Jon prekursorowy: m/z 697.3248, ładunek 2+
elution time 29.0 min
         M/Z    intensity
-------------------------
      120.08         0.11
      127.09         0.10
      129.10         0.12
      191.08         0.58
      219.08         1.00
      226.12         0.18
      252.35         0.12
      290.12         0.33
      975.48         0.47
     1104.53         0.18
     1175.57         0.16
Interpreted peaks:
b2 219.08
a2 191.08
b3 290.12
y10 1104.53
b3-CH4SO 226.12
y11 1175.57
y1-H2O 129.10
Peptide: M(+15.99)AAEGLTDNAAWK
Assignment confidence: 90%
Formula: C59H92N16O21S
Error: +0.5 ppm
Species: Caulobacter vibrioides
Observed mass: 1392.635 Da
Residues the ladder does not order: M1-A2, E4-K13

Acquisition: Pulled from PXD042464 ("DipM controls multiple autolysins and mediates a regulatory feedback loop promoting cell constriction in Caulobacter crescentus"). The sample was prepared from Caulobacter vibrioides. The study maps protein interaction partners of the cell-division regulator DipM and its autolysin targets in Caulobacter crescentus by crosslinking co-immunoprecipitation and mass spectrometry. These runs belong to the SdpA-FLAG bait experiment, in which the FLAG-tagged lytic transglycosylase SdpA is compared with an untagged SdpA control strain. Protein cleavage by trypsin. Note that the data were acquired on Q Exactive Plus with HCD fragmentation.